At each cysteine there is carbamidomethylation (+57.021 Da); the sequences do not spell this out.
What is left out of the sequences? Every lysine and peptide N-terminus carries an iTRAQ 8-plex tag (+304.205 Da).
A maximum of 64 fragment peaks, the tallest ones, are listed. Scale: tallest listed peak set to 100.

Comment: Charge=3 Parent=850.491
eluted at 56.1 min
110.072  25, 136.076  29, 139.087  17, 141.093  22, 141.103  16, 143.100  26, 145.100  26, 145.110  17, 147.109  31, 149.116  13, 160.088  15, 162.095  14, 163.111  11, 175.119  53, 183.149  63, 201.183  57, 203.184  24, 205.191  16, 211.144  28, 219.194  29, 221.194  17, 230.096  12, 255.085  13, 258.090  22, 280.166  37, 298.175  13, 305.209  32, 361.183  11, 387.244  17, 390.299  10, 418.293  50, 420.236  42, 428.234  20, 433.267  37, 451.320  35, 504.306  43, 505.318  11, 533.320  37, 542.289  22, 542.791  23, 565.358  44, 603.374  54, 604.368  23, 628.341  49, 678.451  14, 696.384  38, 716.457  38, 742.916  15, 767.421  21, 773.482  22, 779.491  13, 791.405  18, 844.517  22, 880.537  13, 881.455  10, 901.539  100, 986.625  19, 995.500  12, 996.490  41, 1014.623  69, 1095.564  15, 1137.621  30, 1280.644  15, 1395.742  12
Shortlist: {"QAVLGAGLPISTPCTTINK": 0.99}
Elemental formula: C98[13C]14H193N29[15N]2O33S
Calculated mass: 2548.4508 Da
Bonds covered: 14 of 18
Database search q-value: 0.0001
Organism: Homo sapiens
Residues whose order the peaks leave open: P9-T12, P13-C14
Fragment matches:
901.539  b7
1014.623  b8
603.374  b3
565.358  y2
504.306  b2
716.457  b4
433.267  b1
280.166  internal PIS-H2O
451.320  y1
305.209  intact tag
1137.621  y7
844.517  b6
773.482  b5
986.625  a8
678.451  y3
779.491  y4
298.175  internal PIS
880.537  y5

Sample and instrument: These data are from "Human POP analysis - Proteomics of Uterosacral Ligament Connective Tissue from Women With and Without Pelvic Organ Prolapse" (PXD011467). Sample origin: Homo sapiens. Tissue ground in liquid nitrogen, extracted in SDS/DTT/Tris buffer at 95 °C with sonication, tryptic digestion, iTRAQ labelling, LC-MS/MS on a Q Exactive. Experimental condition: material: uterosacral ligament connective tissue. Digestion: trypsin. The measurements were made on Q Exactive.